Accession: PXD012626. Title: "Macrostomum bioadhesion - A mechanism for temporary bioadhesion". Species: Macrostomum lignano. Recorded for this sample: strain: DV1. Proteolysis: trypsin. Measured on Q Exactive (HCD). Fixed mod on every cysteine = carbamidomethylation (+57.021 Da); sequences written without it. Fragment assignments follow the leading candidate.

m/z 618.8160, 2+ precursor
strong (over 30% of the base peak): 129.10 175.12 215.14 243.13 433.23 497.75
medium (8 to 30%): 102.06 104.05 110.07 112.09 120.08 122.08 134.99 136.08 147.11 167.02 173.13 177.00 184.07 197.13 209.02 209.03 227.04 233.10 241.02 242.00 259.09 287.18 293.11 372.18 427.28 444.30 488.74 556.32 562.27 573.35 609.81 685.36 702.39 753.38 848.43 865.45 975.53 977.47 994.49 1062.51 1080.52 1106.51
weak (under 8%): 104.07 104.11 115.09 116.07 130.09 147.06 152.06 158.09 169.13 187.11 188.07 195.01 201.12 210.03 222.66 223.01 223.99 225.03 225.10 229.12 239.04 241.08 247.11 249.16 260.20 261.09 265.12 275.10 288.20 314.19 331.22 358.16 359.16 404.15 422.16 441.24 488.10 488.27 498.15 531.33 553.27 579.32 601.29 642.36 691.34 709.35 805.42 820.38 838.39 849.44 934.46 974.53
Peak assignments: 175.12 = y1, 331.22 = y2, 444.30 = y3, 573.35 = y4, 287.18 = y4++, 702.39 = y5, 865.45 = y6, 433.23 = y6++, 994.49 = y7, 497.75 = y7++, 562.27 = y8++, 243.13 = b2, 372.18 = b3, 1062.51 = b8, 158.09 = y1-NH3, 314.19 = y2-NH3, 427.28 = y3-NH3, 556.32 = y4-NH3, 685.36 = y5-NH3, 848.43 = y6-NH3, 977.47 = y7-NH3, 488.74 = y7-H2O++, 1106.51 = y8-NH3, 553.27 = y8-H2O++, 215.14 = a2, 609.81 = p-H2O++, 241.08 = int(EE-H2O), 259.09 = int(EE), 265.12 = int(EY-CO), 275.10 = int(EY-H2O), 293.11 = int(EY), 404.15 = int(EEY-H2O), 422.16 = int(EEY), 102.06 = imm E, 112.09 = imm R-NH3, 136.08 = imm Y
Best candidate: LEEYEEIRR
Confidence: firm
Modified residues: none | Chemical formula: C53H85N15O19 | Theoretical neutral mass: 1235.6146 Da | Mass error: +2.3 ppm | Share of listed intensity explained: 56% | Backbone bonds with an ion: 8 of 8 | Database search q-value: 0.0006 | Stretches of unproven order: none